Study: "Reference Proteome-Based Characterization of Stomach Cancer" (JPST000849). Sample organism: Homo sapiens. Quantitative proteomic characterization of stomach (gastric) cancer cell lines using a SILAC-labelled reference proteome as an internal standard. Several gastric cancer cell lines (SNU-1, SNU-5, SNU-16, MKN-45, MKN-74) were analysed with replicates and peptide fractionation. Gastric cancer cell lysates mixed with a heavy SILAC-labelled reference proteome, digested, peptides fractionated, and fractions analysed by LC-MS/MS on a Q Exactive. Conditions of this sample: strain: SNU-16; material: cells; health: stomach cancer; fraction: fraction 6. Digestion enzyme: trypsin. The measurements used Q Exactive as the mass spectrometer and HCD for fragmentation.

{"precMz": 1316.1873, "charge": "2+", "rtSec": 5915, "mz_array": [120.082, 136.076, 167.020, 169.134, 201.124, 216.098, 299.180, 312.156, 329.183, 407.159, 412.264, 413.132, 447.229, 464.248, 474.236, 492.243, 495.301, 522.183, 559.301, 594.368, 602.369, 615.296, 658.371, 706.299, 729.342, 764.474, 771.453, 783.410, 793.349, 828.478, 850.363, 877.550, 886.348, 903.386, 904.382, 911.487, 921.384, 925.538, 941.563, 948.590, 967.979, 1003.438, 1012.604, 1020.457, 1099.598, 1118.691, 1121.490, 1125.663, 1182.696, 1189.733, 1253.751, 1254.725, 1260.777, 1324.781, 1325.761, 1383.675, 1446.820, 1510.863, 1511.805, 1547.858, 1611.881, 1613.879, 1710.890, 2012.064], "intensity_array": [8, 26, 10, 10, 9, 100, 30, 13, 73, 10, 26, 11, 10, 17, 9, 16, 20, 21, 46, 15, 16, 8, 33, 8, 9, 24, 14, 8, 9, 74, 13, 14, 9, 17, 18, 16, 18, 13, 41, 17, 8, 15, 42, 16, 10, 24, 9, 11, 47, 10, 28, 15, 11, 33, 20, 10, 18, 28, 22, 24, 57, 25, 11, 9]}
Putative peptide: TNLYQDDAVTGEAAGLALGLVM[Oxidation]LGSK[Label:13C(6)15N(2)]
Confidence: highly likely
Formula: C107[13C]6H187N27[15N]2O40S
Monoisotopic mass: 2630.3353 Da
Share of listed intensity explained: 72%
Species: Homo sapiens
Precursor neutral mass: 2630.360 Da
Marked peaks: immonium Y (136.076), internal-VT (201.124), b2 (216.098), y3 (299.180), b3-17 (312.156), b3 (329.183), internal-YQD (407.159), y4 (412.264), a4 (464.248), b4-18 (474.236), b4 (492.243), y5-64 (495.301), internal-YQDD (522.183), y5 (559.301), y6-64 (594.368), y6 (658.371), y8-64 (764.474), y7 (771.453), y8 (828.478), b7 (850.363), b8-18 (903.386), b8-17 (904.382), b8 (921.384), y9 (941.563), b9-17 (1003.438), y10 (1012.604), b9 (1020.457), b10 (1121.490), y11 (1125.663), y12 (1182.696), y13 (1253.751), y14-64 (1260.777), y14 (1324.781), y16 (1510.863), y17 (1611.881), y21 (2012.064)